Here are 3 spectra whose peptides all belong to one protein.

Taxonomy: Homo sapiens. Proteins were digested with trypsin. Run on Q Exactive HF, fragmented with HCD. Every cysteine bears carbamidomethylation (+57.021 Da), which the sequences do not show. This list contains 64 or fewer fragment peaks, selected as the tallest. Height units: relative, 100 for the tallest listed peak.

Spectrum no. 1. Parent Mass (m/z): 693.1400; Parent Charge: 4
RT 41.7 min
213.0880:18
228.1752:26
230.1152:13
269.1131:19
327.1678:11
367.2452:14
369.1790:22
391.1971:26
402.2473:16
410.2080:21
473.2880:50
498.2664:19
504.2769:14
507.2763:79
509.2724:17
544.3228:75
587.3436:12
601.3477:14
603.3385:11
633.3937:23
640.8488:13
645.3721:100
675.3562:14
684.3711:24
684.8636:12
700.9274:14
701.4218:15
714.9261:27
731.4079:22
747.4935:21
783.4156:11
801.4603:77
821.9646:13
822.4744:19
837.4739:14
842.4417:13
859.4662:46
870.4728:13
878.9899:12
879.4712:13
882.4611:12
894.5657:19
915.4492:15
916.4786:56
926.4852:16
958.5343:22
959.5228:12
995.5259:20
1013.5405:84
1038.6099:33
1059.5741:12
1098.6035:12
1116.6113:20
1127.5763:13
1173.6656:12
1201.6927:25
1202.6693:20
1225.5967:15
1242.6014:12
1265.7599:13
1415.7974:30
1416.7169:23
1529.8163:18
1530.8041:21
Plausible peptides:
#1 VKPIRPIGIFSGYVDNPDK[Formyl]TAANIR (prob. 90%)
Labelled peaks: 213.0880 [int(PD)] | 228.1752 [b2] | 367.2452 [int(PIR)] | 369.1790 [int(PDK[Formyl])] | 402.2473 [y3] | 473.2880 [y4] | 498.2664 [y9-H2O(2+)] | 507.2763 [y9(2+)] | 544.3228 [y5] | 633.3937 [b12(2+)] | 645.3721 [y6] | 714.9261 [b13(2+)] | 801.4603 [y7] | 821.9646 [b15(2+)] | 870.4728 [b16-NH3(2+)] | 878.9899 [b16(2+)] | 916.4786 [y8] | 995.5259 [y9-H2O] | 1013.5405 [y9] | 1127.5763 [y10] | 1225.5967 [y11-NH3] | 1242.6014 [y11] | 1265.7599 [b12]

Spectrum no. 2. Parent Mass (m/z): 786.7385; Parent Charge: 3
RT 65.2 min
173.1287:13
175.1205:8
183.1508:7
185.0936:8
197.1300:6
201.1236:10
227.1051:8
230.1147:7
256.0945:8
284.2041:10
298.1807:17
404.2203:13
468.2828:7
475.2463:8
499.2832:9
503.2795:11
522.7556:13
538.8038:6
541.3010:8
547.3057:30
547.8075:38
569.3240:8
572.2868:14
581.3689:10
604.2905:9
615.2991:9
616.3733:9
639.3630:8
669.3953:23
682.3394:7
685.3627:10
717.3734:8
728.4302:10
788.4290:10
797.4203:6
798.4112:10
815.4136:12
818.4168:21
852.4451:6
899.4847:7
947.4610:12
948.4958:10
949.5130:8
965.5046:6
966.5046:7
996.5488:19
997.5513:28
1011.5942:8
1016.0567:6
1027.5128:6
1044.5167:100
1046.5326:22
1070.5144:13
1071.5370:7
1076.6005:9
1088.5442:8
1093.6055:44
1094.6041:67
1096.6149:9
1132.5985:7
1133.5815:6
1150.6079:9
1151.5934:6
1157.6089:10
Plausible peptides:
#1 LQNCVTVGESLLPETLENWR (prob. 99%)
Labelled peaks: 175.1205 [y1] | 475.2463 [y3] | 522.7556 [y8(2+)] | 604.2905 [y4] | 615.2991 [b5] | 717.3734 [y5] | 815.4136 [b7] | 818.4168 [y6] | 947.4610 [y7] | 1027.5128 [y8-NH3] | 1044.5167 [y8] | 1070.5144 [b10-H2O] | 1157.6089 [y9]

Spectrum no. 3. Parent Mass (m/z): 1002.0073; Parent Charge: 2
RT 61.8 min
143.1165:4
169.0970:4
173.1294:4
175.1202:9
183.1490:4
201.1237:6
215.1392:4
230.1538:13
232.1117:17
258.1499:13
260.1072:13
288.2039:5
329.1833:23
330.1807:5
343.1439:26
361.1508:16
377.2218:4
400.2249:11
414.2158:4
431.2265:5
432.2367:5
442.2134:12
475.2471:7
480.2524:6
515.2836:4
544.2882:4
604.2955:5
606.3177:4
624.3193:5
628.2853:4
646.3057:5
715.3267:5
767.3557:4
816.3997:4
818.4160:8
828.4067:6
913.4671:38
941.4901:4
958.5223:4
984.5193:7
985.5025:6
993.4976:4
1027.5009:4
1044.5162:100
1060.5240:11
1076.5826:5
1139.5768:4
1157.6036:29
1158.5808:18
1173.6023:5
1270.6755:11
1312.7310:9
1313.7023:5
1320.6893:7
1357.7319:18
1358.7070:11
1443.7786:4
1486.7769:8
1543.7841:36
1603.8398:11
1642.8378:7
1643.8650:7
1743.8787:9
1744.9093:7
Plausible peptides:
#1 CVTVGESLLPETLENWR (prob. 99%)
Labelled peaks: 173.1294 [int(VT-CO)] | 175.1202 [y1] | 201.1237 [int(VT)] | 215.1392 [int(TL)] | 232.1117 [a2] | 260.1072 [b2] | 343.1439 [b3-H2O] | 361.1508 [b3] | 442.2134 [b4-H2O] | 475.2471 [y3] | 604.2955 [y4] | 628.2853 [b6-H2O] | 818.4160 [y6] | 828.4067 [b8-H2O] | 913.4671 [y16-NH3(2+)] | 941.4901 [b9-H2O] | 993.4976 [prec-NH3(2+)] | 1027.5009 [y8-NH3] | 1044.5162 [y8] | 1139.5768 [y9-H2O] | 1157.6036 [y9] | 1270.6755 [y10] | 1357.7319 [y11] | 1486.7769 [y12] | 1543.7841 [y13] | 1642.8378 [y14] | 1743.8787 [y15]

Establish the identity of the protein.
Acyl-coenzyme A synthetase ACSM2A, mitochondrial (ACSM2A, Q08AH3).

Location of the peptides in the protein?
LQNCVTVGESLLPETLENWR (331-350), CVTVGESLLPETLENWR (334-350), VKPIRPIGIFSGYVDNPDKTAANIR (414-438).

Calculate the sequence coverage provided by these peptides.
Residue count: 45 covered of 577 total (8%).